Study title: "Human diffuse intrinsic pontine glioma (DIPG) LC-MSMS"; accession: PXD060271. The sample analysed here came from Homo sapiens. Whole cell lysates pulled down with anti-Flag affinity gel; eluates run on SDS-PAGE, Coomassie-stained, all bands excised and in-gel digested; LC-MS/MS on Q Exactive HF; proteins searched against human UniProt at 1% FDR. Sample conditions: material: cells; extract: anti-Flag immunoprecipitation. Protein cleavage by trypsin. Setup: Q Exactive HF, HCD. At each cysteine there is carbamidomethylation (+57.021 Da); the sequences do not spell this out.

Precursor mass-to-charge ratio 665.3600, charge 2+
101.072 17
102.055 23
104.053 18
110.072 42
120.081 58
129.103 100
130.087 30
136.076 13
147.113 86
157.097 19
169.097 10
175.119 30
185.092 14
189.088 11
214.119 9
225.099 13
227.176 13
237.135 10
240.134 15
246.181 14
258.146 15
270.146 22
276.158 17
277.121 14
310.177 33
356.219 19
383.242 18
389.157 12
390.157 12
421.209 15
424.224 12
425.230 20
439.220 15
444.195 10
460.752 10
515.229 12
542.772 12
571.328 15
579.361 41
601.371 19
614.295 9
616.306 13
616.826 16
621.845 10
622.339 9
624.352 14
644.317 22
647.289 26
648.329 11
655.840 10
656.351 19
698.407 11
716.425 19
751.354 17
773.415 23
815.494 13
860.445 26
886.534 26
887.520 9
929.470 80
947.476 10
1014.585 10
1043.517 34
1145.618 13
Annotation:
y1 147.113
y2 246.181
y3 383.242
y5 579.361
y6 716.425
y7 815.494
y8 886.534
y9 1014.585
y10 1145.618
y11^2+ 621.845
b2 185.092
b4 444.195
b5 515.229
b6 614.295
b7 751.354
b9 947.476
b10^2+ 542.772
y1-H2O 129.103
y1-NH3 130.087
b9-H2O 929.470
a2 157.097
parent-H2O^2+ 656.351
internal VH 237.135
imm. Q 101.072
imm. M 104.053
imm. H 110.072
First choice: SPMQAVHPVHVK - 0.99
PTMs: none
Formula: C59H96N18O15S
Explained intensity: 50%
Bonds covered: 10 of 11
Source protein: Forkhead box protein P1 (FOXP1, Q9H334)
Organism: Homo sapiens
Neutral mass: 1328.705 Da
Residues whose order the peaks leave open: P8-V9